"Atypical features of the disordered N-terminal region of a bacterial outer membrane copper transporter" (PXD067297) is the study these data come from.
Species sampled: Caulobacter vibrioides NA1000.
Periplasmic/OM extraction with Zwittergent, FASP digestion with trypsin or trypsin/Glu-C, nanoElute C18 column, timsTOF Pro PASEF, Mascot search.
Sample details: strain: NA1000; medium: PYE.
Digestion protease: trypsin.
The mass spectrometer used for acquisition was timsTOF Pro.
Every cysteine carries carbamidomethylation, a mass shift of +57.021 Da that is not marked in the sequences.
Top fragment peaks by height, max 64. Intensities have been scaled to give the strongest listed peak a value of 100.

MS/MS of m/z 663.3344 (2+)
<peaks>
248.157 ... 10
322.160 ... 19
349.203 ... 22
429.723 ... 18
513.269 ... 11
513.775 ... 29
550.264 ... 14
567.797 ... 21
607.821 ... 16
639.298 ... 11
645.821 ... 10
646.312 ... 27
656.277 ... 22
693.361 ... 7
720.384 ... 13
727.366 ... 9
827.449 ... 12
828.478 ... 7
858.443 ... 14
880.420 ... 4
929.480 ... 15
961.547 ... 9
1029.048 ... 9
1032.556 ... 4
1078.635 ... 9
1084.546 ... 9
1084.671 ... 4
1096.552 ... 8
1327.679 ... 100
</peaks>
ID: TQAPAHAVLDM[+15.9949]R
Confidence in the match: 90%
Theoretical neutral mass: 1324.6558 Da; Mass error: -1.1 ppm; Explained intensity: 14%; Bonds covered: 5 of 11; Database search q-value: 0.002; Species: Caulobacter vibrioides; Precursor neutral mass: 1324.654 Da; Order not fixed by the main ion series: T1-Q2, P4-H6, A7-V8, L9-D10, M11-R12
Ion assignments:
322.160	y2
513.269	y9^2
550.264	y4
720.384	y6
1096.552	y10